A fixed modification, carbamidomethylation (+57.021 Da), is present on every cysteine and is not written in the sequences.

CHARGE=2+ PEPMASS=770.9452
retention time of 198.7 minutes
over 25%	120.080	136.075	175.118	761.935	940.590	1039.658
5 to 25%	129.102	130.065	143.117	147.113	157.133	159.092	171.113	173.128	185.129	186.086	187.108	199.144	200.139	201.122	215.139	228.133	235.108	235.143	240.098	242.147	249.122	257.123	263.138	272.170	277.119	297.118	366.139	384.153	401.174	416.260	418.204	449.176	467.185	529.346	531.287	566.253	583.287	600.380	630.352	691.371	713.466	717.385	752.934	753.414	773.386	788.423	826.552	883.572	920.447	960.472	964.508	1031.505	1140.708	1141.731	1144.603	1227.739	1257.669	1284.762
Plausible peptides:
1. QGAGSTVGGILAIGLAR (near certain)
Modified residues: none | Elemental formula: C66H117N21O21 | Matched intensity: 55%
Fragment assignments: 143.12 internal GI-28, 157.13 internal LA-28, 171.11 internal GI, 173.13 internal TV-28, 175.12 y1, 185.13 internal LA, 186.09 b2, 201.12 internal TV, 228.13 internal GGI, 240.10 b3-17, 242.15 internal AIG, 257.12 b3, 297.12 b4-17, 384.15 b5-17, 401.17 b5, 416.26 y4, 529.35 y5, 583.29 b7-18, 600.38 y6, 713.47 y7, 761.94 parent-18^2, 826.55 y8, 883.57 y9, 940.59 y10, 1039.66 y11, 1140.71 y12, 1227.74 y13, 1284.76 y14

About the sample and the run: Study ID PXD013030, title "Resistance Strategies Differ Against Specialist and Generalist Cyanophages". Proteins extracted in 2% SDC with sonication, reduced, alkylated and digested twice with trypsin, desalted on C18 tips; label-free reverse-phase nanoLC (180 min gradient) on a Q Exactive Plus, positive mode, top-10 HCD. Sample details: organism: Synechococcus; treatment: cyanophage infection. Digestion: trypsin. Peptide fragmentation: HCD.